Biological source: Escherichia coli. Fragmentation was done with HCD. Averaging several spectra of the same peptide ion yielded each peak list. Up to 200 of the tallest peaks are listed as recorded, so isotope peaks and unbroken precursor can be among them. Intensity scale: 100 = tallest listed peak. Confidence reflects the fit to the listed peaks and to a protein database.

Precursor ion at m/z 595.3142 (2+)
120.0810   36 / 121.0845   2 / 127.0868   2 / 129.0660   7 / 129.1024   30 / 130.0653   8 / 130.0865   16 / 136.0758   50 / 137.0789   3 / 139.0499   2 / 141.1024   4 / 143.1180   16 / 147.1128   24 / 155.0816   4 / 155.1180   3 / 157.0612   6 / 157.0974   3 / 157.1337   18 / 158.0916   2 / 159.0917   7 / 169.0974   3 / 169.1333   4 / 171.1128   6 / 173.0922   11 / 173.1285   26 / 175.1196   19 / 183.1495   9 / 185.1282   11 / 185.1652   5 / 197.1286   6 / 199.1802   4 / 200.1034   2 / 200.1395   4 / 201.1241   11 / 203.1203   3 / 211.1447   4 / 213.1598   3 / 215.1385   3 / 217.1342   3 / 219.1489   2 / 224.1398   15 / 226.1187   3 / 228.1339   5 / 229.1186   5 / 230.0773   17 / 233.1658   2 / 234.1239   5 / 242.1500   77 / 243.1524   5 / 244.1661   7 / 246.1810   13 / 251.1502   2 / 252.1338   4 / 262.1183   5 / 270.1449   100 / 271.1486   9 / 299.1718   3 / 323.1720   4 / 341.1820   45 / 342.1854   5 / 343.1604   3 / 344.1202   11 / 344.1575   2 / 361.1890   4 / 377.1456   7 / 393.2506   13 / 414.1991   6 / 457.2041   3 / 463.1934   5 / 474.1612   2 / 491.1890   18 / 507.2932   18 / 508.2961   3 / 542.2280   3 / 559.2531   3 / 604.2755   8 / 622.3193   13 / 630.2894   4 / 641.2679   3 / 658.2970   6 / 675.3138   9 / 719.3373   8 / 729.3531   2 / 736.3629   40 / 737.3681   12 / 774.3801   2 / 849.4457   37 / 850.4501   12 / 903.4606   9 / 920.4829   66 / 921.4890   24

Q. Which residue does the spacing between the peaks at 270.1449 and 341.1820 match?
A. Delta = 71.0371; match: alanine (A) (residue mass 71.0371).

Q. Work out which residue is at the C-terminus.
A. Lysine (K).

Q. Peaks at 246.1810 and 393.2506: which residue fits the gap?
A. Gap 147.0696: phenylalanine (F), residue mass 147.0684.

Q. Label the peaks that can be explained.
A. 270.1449: b3 | 242.1500: a3 | 920.4829: y8 | 341.1820: b4 | 736.3629: y6 | 849.4457: y7 | 120.0810: Imm-F | 129.1024: y1-H2O | 147.1128: y1 | 921.4890: y8 isotope | 507.2932: y4 | 491.1890: internal NDNF | 157.1337: internal IA-CO | 230.0773: internal ND | 143.1180: internal GI-CO | 130.0865: y1-NH3 | 622.3193: y5 | 393.2506: y3 | 246.1810: y2 | 737.3681: y6 isotope | 850.4501: y7 isotope | 185.1282: internal IA | 344.1202: internal NDN | 903.4606: y8-NH3 | 271.1486: b3 isotope | 719.3373: y6-NH3 | 129.0660: a2 | 377.1456: internal DNF | 171.1128: internal GI | 414.1991: internal ALND | 157.0612: b2 | 243.1524: a3 isotope | 262.1183: internal NF | 228.1339: internal LN | 342.1854: b4 isotope | 234.1239: internal NF-CO | 252.1338: b3-H2O | 200.1395: internal LN-CO | 361.1890: internal NFV | 323.1720: b4-H2O | 299.1718: internal ALN | 457.2041: internal LNDN | 343.1604: internal LND | 508.2961: y4 isotope | 121.0845: Imm-F isotope | 139.0499: b2-H2O

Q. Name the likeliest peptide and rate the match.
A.
1. (+27.99)-AGIALNDNFVK 99%

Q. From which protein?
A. Glyceraldehyde-3-phosphate dehydrogenase A (gapA, P0A9B2), residues 297 to 307.

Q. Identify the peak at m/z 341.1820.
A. m/z 341.1820 is assigned as b4, that is, the first 4 residues (AGIA), charge 1+.

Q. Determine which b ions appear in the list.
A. b2, b3 and b4.

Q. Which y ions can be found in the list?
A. y1, y2, y3, y4, y5, y6, y7 and y8.